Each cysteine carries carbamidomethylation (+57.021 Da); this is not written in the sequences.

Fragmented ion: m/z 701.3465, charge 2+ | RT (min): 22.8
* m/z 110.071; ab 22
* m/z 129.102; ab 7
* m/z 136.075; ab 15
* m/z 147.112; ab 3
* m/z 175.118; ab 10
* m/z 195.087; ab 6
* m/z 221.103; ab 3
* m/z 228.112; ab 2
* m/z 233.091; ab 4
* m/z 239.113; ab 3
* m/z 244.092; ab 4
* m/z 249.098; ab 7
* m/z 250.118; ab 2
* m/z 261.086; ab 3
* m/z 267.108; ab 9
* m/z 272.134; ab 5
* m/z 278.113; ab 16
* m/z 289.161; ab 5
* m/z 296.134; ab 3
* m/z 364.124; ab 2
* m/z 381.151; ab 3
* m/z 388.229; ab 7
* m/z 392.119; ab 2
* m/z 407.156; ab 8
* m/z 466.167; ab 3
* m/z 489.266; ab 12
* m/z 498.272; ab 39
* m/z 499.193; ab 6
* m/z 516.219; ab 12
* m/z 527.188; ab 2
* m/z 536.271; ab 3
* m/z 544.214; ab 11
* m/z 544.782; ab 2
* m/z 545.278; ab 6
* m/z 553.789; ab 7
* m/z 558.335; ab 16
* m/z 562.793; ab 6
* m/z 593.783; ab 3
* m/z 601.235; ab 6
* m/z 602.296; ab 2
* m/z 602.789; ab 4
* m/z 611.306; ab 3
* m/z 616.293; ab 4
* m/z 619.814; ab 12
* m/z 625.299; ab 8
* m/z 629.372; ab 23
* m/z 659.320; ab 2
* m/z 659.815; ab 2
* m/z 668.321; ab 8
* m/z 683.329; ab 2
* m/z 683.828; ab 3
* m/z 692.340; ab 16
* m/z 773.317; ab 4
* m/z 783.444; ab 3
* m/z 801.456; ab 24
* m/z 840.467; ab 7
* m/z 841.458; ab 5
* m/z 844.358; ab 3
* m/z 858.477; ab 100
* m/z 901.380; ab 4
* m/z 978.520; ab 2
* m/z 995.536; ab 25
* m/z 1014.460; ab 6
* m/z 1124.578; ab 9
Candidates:
#1 YNEHGTAAGIVNR: 0.99
PTMs: none | Monoisotopic mass: 1400.6797 Da | Mass error: -0.9 ppm | Share of listed intensity explained: 85% | Bond coverage: 11 of 12 | Species: Prevotella intermedia | Precursor neutral mass: 1400.678 Da | Stretches of unproven order: T6-A7
Labelled peaks:
110.071	immonium H
136.075	immonium Y
175.118	y1
195.087	int. HG
239.113	int. EH-CO
244.092	int. NE
249.098	int. EH-H2O
250.118	a2
261.086	b2-NH3
267.108	int. EH
272.134	y2-NH3
278.113	b2
289.161	y2
296.134	int. HGT
381.151	int. NEH
388.229	y3
407.156	b3
489.266	y10-H2O²⁺
498.272	y10²⁺
516.219	a4
527.188	b4-NH3
544.214	b4
553.789	y11-H2O²⁺
558.335	y5
562.793	y11²⁺
601.235	b5
611.306	y12-NH3²⁺
619.814	y12²⁺
629.372	y6
692.340	p-H2O²⁺
773.317	b7
783.444	y8-H2O
801.456	y8
840.467	y9-H2O
841.458	y9-NH3
844.358	b8
858.477	y9
901.380	b9
995.536	y10
1014.460	b10
1124.578	y11

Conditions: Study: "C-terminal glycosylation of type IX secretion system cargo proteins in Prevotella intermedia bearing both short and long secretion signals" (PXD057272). The sample comes from Prevotella intermedia ATCC 25611 = DSM 20706. Sample details: strain: ATCC 25611; medium: brain-heart infusion and tryptic soy broth with hemin, vitamin K and cysteine; time: 24 h growth. Digest: trypsin. Acquisition instrument: Orbitrap Fusion Lumos.